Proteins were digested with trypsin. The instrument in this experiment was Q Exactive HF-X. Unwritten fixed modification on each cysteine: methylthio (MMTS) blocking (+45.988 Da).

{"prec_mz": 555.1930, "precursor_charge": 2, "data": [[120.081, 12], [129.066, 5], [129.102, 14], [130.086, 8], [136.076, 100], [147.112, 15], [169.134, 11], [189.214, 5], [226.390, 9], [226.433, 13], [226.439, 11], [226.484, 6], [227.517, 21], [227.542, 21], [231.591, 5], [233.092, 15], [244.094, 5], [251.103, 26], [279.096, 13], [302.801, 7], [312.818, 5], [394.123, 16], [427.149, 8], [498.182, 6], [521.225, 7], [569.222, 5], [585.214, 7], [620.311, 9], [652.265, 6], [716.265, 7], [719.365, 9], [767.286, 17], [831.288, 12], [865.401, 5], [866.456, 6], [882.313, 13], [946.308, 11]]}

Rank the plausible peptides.
#1 YDDM[Oxidation]AACMK - very high

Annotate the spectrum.
147.112  y1
427.149  y3
498.182  y4
569.222  y5
831.288  y7
946.308  y8
279.096  b2
394.123  b3
129.102  y1-18
130.086  y1-17
767.286  y7-64
882.313  y8-64
251.103  a2
136.076  imm. Y

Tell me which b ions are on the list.
b2 and b3.